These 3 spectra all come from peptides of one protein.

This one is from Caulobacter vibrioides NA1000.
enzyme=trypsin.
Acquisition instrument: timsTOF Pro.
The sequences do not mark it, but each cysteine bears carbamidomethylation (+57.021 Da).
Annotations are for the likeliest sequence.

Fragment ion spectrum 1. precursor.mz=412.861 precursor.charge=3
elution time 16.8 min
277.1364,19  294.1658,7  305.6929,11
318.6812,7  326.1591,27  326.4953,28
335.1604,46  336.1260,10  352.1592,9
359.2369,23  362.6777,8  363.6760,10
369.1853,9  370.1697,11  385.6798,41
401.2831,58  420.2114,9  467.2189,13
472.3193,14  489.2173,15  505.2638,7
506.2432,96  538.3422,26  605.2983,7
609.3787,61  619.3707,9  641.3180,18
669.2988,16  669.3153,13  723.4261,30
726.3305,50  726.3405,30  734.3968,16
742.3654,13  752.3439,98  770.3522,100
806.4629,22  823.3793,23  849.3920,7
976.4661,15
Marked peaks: {"y3 +HVD": 370.1697, "y4 +P": 467.2189, "b2 +HR": 294.1658, "b4 +PD": 506.2432, "b5^2+ +Y": 335.1604, "b6 +T": 770.3522, "b6^2+": 385.6798, "y3-H2O": 352.1592, "b2-NH3": 277.1364, "b4-NH3": 489.2173, "b6-H2O": 752.3439, "b7-H2O": 849.3920, "internal RPD": 369.1853}
Top hit: HRPDYTPHVD (99%)

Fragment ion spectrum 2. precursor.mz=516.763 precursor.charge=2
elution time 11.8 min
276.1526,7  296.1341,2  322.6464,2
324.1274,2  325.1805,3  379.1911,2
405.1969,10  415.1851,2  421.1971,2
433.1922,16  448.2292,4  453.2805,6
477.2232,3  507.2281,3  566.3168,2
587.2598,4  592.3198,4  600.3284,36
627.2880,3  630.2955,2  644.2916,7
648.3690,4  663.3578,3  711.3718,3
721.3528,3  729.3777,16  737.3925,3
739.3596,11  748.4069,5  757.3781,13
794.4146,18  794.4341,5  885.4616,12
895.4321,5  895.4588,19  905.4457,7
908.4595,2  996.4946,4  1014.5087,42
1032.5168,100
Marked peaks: {"y2 +KE": 276.1526, "y6": 600.3284, "y7 +H": 737.3925, "y8 +G": 794.4146, "y9 +T": 895.4588, "y9^2+": 448.2292, "b3 +HTG": 296.1341, "b4 +H": 433.1922, "b6 +PG": 587.2598, "b7 +G": 644.2916, "b7^2+": 322.6464, "b8 +I": 757.3781, "b8^2+": 379.1911, "b9 +K": 885.4616, "b4-H2O": 415.1851, "b8-H2O": 739.3596, "a4": 405.1969, "a8": 729.3777, "precursor": 1032.5168, "internal PGGIK": 453.2805}
Top hit: HTGHPGGIKE (99%)

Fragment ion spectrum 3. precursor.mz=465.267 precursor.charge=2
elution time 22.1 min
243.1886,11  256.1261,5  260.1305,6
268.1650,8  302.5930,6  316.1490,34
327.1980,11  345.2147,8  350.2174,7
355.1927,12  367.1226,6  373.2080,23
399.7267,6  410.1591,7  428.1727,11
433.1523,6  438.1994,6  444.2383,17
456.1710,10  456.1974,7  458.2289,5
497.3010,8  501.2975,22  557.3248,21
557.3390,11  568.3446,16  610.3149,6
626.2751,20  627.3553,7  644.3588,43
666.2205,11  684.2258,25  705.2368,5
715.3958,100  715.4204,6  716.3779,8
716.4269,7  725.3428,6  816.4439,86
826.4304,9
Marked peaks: {"y3 +PAE": 316.1490, "y5 +LK": 557.3248, "y6 +S": 644.3588, "y7 +A": 715.3958, "y8 +T": 816.4439, "b4": 373.2080, "b3-H2O": 268.1650, "b4-H2O": 355.1927, "a4": 345.2147}
Top hit: ITASLKPAE (99%)

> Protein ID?
Large ribosomal subunit protein uL13 (rplM, A0A0H3C7X8).

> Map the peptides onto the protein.
ITASLKPAE (4-12), HRPDYTPHVD (42-51), HTGHPGGIKE (79-88).

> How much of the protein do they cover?
The peptides include 29 of the 157 residues of the protein (18%).